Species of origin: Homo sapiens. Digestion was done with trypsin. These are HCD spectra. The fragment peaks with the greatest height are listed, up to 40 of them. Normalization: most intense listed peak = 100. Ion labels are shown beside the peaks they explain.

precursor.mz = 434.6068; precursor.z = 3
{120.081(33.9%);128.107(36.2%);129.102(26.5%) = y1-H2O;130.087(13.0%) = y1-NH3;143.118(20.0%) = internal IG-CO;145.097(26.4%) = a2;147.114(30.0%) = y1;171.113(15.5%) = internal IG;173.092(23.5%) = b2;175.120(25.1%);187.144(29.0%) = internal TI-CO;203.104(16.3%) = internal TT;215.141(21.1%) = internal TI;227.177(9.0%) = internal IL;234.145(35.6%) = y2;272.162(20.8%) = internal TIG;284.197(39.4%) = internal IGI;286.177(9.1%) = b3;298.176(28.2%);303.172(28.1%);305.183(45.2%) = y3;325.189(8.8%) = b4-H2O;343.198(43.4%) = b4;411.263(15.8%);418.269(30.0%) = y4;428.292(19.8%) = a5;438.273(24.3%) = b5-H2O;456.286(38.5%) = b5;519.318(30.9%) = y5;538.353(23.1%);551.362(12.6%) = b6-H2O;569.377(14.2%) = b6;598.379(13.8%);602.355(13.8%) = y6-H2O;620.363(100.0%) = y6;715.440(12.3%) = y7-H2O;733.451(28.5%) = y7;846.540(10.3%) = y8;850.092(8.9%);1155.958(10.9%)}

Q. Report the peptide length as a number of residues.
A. Number of residues: 13.

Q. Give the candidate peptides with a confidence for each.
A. ATIGILITTIASK
Confidence: firm